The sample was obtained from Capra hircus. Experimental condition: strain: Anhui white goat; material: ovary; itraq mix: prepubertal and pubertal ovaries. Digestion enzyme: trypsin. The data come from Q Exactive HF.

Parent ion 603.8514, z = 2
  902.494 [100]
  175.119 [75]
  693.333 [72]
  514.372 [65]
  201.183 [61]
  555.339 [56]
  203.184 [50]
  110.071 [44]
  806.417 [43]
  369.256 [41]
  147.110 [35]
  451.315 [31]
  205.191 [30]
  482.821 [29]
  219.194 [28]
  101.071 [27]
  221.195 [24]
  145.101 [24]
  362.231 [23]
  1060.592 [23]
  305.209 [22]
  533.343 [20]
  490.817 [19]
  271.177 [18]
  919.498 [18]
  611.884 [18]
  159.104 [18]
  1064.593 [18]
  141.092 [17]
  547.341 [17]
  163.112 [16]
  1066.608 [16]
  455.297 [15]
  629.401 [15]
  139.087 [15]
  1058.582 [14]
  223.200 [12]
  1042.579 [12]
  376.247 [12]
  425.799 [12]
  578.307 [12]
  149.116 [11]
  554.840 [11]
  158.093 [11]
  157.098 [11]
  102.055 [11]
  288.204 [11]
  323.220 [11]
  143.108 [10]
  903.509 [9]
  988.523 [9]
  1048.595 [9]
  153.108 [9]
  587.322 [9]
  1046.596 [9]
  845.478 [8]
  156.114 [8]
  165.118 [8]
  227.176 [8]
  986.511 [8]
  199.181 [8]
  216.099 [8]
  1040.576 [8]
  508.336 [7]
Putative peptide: (itraq8)-GSEDILIR
Confidence: 50%
Lower-ranked matches: (itraq8)-GSEDLLLR (confidence 50%)
Identified fragments under the best match: 102.055 imm. E, 158.093 y1-17, 175.119 y1, 271.177 y2-17, 288.204 y2, 362.231 b1, 514.372 y4, 578.307 b3, 629.401 y5, 693.333 b4, 806.417 b5, 845.478 y7, 919.498 b6